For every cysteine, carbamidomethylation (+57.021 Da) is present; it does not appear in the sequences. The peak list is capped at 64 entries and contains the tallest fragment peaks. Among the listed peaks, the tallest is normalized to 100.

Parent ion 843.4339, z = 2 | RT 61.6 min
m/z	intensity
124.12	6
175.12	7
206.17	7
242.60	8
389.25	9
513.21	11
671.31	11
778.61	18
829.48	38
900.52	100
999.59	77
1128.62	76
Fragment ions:
- 175.12: y1
- 389.25: y3
- 829.48: y7
- 900.52: y8
- 999.59: y9
- 1128.62: y10
Top hit: QENWEVAQQALLTR (0.90)
Modified residues: none
Formula: C73H116N22O24
Precursor error: -0.0 ppm
Share of listed intensity explained: 83%
Backbone bonds with an ion: 6 of 13
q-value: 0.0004
Neutral mass: 1684.853 Da

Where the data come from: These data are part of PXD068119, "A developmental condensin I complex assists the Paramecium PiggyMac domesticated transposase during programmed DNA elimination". Derived from Paramecium tetraurelia. The study asks how the Paramecium PiggyMac (Pgm) domesticated transposase and its PgmL partners are targeted during programmed DNA elimination. Proximity labelling proteomes of Pgm and PgmL4a revealed condensin I subunits, and immunoprecipitations of a developmental condensin tested its physical links to the cleavage machinery. The digest was prepared with trypsin. The instrument used was timsTOF Pro 2.